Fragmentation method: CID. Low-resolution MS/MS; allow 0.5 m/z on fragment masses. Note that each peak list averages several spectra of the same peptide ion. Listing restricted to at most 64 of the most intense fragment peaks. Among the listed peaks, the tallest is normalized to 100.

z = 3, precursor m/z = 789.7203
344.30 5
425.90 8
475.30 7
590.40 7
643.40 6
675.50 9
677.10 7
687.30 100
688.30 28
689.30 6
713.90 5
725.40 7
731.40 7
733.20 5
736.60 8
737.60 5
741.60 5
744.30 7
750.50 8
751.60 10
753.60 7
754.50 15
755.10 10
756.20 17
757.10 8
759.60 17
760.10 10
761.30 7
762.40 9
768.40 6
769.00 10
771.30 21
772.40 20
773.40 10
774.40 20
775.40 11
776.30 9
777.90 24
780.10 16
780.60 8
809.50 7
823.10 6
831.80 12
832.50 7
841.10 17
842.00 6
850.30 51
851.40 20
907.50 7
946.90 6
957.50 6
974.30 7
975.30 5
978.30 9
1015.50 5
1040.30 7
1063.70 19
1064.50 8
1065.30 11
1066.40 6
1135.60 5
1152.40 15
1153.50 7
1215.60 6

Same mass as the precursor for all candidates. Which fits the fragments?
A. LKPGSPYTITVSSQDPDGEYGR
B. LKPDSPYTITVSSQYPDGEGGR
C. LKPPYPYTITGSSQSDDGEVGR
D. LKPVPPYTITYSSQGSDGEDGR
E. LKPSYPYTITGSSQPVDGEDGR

It is B, LKPDSPYTITVSSQYPDGEGGR.

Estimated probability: 0.99
Annotation: y7 (687.30), y8 (850.30), y7 M+1 (688.30), y8 M+1 (851.40), y20²⁺ (1063.70), b14²⁺ (759.60), b15²⁺ (841.10), y11 (1152.40), b15-H2O²⁺ (831.80), y10 (1065.30), y9 (978.30), b14-H2O²⁺ (750.50), y5 (475.30), y11 M+1 (1153.50), y18²⁺ (957.50), b11 (1215.60), b17²⁺ (946.90), y10 M+1 (1066.40), y14²⁺ (733.20), b9 (1015.50)